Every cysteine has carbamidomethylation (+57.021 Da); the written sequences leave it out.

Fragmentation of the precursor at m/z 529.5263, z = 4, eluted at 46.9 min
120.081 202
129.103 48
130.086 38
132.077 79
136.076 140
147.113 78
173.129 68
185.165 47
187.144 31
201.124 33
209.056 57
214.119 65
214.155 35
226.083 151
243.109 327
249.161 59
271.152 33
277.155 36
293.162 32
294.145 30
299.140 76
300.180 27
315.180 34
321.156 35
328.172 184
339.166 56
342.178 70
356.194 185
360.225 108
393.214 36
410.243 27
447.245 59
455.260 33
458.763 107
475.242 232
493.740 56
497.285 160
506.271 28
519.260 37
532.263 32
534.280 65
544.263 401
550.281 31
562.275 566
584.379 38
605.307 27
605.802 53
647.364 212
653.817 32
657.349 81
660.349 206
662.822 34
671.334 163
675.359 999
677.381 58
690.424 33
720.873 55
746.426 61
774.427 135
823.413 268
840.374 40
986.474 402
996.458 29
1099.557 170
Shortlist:
1) RNGFSLVNQIYYYHNVK: 99%
PTMs: none
Elemental formula: C98H143N27O26
Mass error: +3.0 ppm
Explained intensity: 83%
Bond coverage: 13 of 16
From protein: E3 ubiquitin-protein ligase UBR2 (UBR2, Q8IWV8)
Protein's organism: Homo sapiens
Precursor neutral mass: 2114.076 Da
Fragment assignments:
- 147.113: y1
- 360.225: y3
- 497.285: y4
- 660.349: y5
- 823.413: y6
- 986.474: y7
- 493.740: y7²⁺
- 1099.557: y8
- 550.281: y8²⁺
- 671.334: y10²⁺
- 720.873: y11²⁺
- 271.152: b2
- 328.172: b3
- 475.242: b4
- 562.275: b5
- 675.359: b6
- 774.427: b7
- 129.103: y1-H2O
- 130.086: y1-NH3
- 605.802: y9-NH3²⁺
- 662.822: y10-NH3²⁺
- 544.263: b5-H2O
- 657.349: b6-H2O
- 300.180: a3
- 447.245: a4
- 534.280: a5
- 647.364: a6
- 173.129: SL-CO internal
- 201.124: SL internal
- 214.119: VN internal
- 243.109: NQ internal
- 249.161: IY-CO internal
- 277.155: IY internal
- 342.178: VNQ internal
- 356.194: NQI internal
- 455.260: LVNQ internal
- 519.260: NQIY internal
- 120.081: immonium F
- 136.076: immonium Y

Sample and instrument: Sample origin: Homo sapiens. Cleavage enzyme: trypsin. For these spectra the fragmentation method was HCD.